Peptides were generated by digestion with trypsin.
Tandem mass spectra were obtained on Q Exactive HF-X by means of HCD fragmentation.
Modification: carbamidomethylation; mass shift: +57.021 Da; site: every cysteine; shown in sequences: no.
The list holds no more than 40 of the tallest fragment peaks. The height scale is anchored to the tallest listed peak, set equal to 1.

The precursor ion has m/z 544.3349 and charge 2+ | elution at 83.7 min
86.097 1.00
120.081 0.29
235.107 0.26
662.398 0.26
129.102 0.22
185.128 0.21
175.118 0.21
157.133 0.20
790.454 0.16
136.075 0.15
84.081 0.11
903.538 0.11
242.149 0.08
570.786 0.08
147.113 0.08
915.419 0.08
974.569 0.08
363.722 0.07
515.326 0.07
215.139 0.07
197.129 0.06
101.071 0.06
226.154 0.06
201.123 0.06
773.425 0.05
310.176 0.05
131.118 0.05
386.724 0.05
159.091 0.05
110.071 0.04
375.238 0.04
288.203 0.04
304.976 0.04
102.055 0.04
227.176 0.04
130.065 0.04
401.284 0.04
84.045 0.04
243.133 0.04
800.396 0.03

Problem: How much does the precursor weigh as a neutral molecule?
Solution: The calculation (m/z − 1.00728) × 2 returns 1086.655 Da.

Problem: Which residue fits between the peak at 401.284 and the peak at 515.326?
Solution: Subtraction gives 114.042, which matches the residue mass of asparagine (N) (114.043).

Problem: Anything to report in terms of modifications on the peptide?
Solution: Negative.

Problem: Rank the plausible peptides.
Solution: LALQFNLLR [near certain]

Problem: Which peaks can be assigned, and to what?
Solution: 84.045: immonium Q-17 | 86.097: immonium L/I | 101.071: immonium Q | 120.081: immonium F | 157.133: a2 | 175.118: y1 | 185.128: b2 | 227.176: int. LL | 242.149: int. LQ | 288.203: y2 | 401.284: y3 | 515.326: y4 | 662.398: y5 | 773.425: y6-17 | 790.454: y6 | 903.538: y7 | 974.569: y8